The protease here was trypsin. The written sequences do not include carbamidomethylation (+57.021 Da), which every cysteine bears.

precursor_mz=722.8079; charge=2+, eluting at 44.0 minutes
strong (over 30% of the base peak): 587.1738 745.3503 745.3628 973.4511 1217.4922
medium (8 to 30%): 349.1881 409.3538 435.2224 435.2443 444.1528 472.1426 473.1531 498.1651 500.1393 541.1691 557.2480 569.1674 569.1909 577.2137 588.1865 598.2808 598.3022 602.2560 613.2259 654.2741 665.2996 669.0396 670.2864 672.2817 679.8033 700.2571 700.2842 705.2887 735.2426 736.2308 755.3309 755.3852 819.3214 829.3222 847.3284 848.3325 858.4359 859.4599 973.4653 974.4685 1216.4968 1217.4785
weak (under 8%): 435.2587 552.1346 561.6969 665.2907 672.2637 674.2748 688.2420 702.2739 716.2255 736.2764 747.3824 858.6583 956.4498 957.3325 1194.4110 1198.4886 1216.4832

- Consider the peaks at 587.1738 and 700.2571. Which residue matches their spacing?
  Gap: 113.0833 | Match: leucine or isoleucine (L/I) | Residue mass: 113.0841

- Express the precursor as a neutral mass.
  Evaluating 2 × (m/z − 1.00728) gives 1443.601 Da.

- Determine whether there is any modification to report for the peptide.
  Yes. Reportable: phosphorylation on Y3.

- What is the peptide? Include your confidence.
  DLY(+79.97)DIFYSSGGK (high)

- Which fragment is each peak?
  435.2224: y5
444.1528: a3
472.1426: b3
569.1674: b4-H2O
587.1738: b4
598.2808: y6
665.2907: y11^2+
672.2637: a5
700.2571: b5
745.3503: y7
829.3222: b6-H2O
847.3284: b6
858.4359: y8
973.4653: y9
974.4685: y9 isotope
1198.4886: y10-H2O
1216.4968: y10

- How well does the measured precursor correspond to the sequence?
  The error is +3.7 ppm relative to the theoretical m/z of 722.8052.

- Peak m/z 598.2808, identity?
  That's y6 at m/z 598.2808, in other words the last 6 residues (YSSGGK), charge 1+.

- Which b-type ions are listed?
  b3, b4, b5 and b6.

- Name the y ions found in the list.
  y5, y6, y7, y8, y9, y10 and y11.